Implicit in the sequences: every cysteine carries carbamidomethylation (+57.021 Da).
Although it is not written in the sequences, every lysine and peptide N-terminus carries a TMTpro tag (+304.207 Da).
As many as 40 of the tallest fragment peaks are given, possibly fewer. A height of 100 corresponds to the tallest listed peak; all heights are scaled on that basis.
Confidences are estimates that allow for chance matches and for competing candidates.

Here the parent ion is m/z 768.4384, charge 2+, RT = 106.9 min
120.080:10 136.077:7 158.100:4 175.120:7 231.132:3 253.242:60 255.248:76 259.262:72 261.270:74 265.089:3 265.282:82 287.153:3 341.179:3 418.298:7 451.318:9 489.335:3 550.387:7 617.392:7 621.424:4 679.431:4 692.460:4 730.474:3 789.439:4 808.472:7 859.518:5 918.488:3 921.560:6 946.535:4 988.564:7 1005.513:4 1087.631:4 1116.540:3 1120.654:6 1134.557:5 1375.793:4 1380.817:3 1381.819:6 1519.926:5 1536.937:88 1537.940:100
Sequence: AVDTYIPVPTR, very low
Precursor neutral mass: 1534.862 Da
Peak assignments: imm Y at 136.077 | y1 at 175.120 | y8 at 946.535

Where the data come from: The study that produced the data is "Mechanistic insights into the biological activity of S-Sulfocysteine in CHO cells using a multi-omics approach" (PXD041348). Sample from Cricetulus griseus. Conditions of this sample: run type: fraction series; strain: CHO-K1 GS; material: cells; extract: tryptic peptides, high pH reversed-phase fraction; fraction: fraction 2. The peptides result from digestion with trypsin. Analysis was carried out on timsTOF Pro.